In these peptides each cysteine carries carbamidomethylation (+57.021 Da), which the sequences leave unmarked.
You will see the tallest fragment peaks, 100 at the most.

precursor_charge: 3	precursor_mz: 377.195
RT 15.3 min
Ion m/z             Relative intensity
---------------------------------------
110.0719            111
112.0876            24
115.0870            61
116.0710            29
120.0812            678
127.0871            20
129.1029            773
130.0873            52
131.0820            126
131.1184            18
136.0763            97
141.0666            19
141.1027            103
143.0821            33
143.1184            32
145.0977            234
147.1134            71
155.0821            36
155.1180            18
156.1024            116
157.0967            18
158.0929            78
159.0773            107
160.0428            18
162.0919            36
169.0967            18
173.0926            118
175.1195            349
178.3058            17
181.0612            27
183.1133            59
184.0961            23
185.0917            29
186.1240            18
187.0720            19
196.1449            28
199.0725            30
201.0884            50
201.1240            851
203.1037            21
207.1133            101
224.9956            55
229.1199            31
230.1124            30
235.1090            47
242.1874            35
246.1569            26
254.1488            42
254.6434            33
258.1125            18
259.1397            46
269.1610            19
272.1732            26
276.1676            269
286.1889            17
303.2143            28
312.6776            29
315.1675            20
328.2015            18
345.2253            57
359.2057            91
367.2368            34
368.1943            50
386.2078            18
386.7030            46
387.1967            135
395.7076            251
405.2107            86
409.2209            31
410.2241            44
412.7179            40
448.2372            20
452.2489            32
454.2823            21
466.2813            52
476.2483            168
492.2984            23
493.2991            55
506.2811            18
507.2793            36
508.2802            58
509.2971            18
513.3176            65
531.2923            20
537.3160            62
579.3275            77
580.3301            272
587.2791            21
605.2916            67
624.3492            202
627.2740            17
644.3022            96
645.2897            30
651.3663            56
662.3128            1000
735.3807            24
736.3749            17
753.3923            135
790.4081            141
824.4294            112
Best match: FSAAESAYKR, high, 99%
Modifications: none
Calculated monoisotopic mass: 1128.5564 Da
Backbone bonds with an ion: 8 of 9
Neutral mass: 1128.563 Da
Peptide ends: one end was not made by the enzyme
Matched peaks:
| m/z | ion |
|---|---|
| 120.0812 | Imm-F |
| 175.1195 | y1 |
| 624.3492 | y5 |
| 753.3923 | y6 |
| 824.4294 | y7 |
| 207.1133 | a2 |
| 136.0763 | Imm-Y |
| 158.0929 | y1-NH3 |
| 537.3160 | y4 |
| 466.2813 | y3 |
| 368.1943 | y6-H2O 2+ |
| 235.1090 | b2 |
| 412.7179 | y7 2+ |
| 230.1124 | int. SAA |
| 312.6776 | y5 2+ |
| 303.2143 | y2 |
| 735.3807 | y6-H2O |
| 112.0876 | Imm-R-NH3 |
| 448.2372 | y8 2+ |
| 269.1610 | y4 2+ |
| 286.1889 | y2-NH3 |

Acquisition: Peptides were generated by digestion with trypsin. Fragment spectra were generated by HCD and measured on Orbitrap Fusion Lumos.